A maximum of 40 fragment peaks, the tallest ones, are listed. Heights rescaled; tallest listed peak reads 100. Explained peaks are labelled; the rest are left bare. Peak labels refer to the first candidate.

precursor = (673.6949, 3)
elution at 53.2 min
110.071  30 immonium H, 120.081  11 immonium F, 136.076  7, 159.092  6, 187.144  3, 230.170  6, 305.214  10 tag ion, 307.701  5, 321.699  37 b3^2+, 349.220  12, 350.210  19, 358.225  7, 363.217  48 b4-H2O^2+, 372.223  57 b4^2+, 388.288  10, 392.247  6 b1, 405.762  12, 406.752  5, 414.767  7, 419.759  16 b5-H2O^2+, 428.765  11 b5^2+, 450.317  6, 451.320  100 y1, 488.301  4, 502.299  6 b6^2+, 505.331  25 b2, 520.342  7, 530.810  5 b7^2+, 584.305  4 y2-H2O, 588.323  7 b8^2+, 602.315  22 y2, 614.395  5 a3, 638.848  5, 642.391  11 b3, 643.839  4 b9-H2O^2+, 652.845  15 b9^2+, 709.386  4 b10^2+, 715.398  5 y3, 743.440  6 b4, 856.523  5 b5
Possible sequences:
1) [TMTpro]-SLHTLFGDELC[Trioxidation]K[TMTpro] | 90%
Modified residues: a TMTpro tag on the N-terminus, trioxidation on C11 and a TMTpro tag on K12
Molecular formula: C76[13C]14H145N17[15N]4O28S
Bond coverage: 11 of 11
Protein: Albumin (ALB, P02769)
Residues: 89-100
Species: Bos taurus
Observed mass: 2018.063 Da
Stretches of unproven order: none

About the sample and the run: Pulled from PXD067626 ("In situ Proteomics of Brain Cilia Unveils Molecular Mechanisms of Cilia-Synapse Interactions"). Taxon: Mus musculus. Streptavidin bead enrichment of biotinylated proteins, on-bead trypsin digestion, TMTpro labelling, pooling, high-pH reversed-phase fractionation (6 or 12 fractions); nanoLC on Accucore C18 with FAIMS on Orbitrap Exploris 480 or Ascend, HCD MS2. Conditions of this sample: extract: streptavidin-enriched biotinylated proteins; fraction: fraction 5. The enzyme used for digestion was trypsin. Which fragmentation method? HCD.